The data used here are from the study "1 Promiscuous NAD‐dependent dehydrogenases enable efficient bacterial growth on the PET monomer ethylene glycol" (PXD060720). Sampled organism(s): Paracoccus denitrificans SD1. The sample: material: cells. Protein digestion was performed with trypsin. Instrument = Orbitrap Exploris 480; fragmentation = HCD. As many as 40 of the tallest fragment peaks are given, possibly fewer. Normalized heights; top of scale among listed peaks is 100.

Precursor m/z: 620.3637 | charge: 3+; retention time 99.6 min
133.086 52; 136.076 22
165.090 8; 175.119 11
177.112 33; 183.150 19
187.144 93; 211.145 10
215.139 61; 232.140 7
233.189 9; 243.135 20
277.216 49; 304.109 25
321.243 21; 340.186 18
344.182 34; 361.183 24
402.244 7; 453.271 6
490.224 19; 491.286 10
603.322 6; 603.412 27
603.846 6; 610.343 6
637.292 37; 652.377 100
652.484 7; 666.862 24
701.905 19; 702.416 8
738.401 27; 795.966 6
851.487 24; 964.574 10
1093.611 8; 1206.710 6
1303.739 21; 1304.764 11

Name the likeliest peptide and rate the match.
TLEIVPLELLQAHAVGR 99%

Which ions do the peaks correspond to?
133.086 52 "none"; 136.076 22 "none"
165.090 8 "none"; 175.119 11 "y_1"
177.112 33 "none"; 183.150 19 "int(PL-CO)"
187.144 93 "a_2"; 211.145 10 "int(PL)"
215.139 61 "b_2"; 232.140 7 "y_2"
233.189 9 "none"; 243.135 20 "int(LE)"
277.216 49 "none"; 304.109 25 "none"
321.243 21 "none"; 340.186 18 "int(PLE)"
344.182 34 "b_3"; 361.183 24 "none"
402.244 7 "y_4"; 453.271 6 "int(PLEL)"
490.224 19 "none"; 491.286 10 "none"
603.322 6 "none"; 603.412 27 "none"
603.846 6 "y_11 2+"; 610.343 6 "y_6"
637.292 37 "none"; 652.377 100 "y_12 2+"
652.484 7 "none"; 666.862 24 "none"
701.905 19 "y_13 2+"; 702.416 8 "none"
738.401 27 "y_7"; 795.966 6 "none"
851.487 24 "y_8"; 964.574 10 "y_9"
1093.611 8 "y_10"; 1206.710 6 "y_11"
1303.739 21 "y_12"; 1304.764 11 "none"